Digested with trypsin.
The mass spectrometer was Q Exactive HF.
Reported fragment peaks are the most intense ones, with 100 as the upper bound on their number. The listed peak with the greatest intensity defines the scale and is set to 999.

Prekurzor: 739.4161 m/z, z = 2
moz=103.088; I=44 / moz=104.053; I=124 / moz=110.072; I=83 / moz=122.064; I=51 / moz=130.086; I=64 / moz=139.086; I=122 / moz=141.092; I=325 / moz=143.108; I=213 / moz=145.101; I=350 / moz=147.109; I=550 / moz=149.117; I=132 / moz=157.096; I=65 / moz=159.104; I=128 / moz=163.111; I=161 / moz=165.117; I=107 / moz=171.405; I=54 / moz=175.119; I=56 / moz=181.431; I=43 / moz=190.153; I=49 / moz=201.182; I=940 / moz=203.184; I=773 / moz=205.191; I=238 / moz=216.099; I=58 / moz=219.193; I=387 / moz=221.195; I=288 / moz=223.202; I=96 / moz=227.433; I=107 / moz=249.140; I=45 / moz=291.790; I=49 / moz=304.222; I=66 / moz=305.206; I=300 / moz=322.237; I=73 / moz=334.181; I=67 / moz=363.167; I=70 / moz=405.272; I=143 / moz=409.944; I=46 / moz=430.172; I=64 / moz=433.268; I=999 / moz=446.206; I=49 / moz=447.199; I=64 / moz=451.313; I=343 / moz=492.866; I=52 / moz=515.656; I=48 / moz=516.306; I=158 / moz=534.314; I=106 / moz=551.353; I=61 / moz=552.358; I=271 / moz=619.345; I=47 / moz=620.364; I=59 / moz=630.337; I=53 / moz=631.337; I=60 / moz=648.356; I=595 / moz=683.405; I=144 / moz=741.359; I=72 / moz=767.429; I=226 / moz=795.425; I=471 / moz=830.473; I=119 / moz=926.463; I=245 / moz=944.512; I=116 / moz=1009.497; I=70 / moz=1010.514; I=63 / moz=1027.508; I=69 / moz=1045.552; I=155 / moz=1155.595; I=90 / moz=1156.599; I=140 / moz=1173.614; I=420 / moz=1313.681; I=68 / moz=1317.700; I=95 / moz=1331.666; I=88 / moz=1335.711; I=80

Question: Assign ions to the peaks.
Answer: y1 +K[iTRAQ8plex] 451.313, y2 +T 552.358, y3 +M 683.405, y4 +F 830.473, y5 +N 944.512, y6 +T 1045.552, b1 +[iTRAQ8plex]-Q 433.268, b2 +T 534.314, b3 +N 648.356, b4 +F 795.425, b5 +M 926.463, b6 +T 1027.508, b2-H2O 516.306, b3-H2O 630.337, b3-NH3 631.337, b6-H2O 1009.497, a1 405.272, a3 620.364, a4 767.429, immonium M 104.053

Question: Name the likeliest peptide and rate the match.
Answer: {"[iTRAQ8plex]-QTNFMTK[iTRAQ8plex]": "high"}

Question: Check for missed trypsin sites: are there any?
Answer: No, none.

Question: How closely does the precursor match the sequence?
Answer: Referenced to the computed m/z of 739.4183, the error is -2.9 ppm.

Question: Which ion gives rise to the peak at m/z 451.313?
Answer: m/z 451.313 is identified as y1, representing the last residue (K), charge 1+.